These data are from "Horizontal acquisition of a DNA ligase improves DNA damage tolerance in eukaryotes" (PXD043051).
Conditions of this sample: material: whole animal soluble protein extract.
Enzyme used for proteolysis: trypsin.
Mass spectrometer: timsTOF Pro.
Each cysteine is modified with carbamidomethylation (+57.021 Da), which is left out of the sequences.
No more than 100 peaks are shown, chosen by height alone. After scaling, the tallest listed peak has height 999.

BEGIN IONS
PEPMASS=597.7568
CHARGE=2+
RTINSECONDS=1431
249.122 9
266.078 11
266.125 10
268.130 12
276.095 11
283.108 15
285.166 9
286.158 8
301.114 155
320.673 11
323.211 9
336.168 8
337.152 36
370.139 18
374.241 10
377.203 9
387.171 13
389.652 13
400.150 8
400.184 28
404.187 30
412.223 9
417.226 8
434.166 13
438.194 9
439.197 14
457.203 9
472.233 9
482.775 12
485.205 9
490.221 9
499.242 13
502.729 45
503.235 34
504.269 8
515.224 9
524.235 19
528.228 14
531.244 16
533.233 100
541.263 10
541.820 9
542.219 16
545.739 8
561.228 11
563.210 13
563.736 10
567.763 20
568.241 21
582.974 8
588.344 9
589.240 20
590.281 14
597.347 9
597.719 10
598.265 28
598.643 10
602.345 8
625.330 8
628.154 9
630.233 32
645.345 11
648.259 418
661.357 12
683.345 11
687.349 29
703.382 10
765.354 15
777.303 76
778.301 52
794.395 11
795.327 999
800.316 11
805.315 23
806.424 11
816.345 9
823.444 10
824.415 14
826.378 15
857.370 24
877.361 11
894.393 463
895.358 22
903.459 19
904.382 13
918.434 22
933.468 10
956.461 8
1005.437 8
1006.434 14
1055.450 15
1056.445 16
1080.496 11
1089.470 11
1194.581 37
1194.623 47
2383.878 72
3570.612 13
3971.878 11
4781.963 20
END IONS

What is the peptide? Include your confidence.
DGQVFDENDR
Match probability: 99%

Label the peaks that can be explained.
283.108 is b3-H2O+, 301.114 is b3+, 389.652 is y6-NH3++, 400.184 is b4+, 404.187 is y3+, 502.729 is y8-H2O++, 503.235 is y8-H2O++ isotope, 515.224 is y4-H2O+, 533.233 is y4+, 589.240 is precursor-NH3++, 648.259 is y5+, 795.327 is y6+, 877.361 is y7-NH3+, 894.393 is y7+, 1005.437 is y8-NH3+

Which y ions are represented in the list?
y3, y4, y5, y6 and y7.

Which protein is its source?
Ig-like domain-containing protein (XAT740_LOCUS19647, A0A814QZZ7, Adineta ricciae), residues 2046 to 2055; the same sequence is also encoded elsewhere (other genes: 2).

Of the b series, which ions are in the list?
b3 and b4.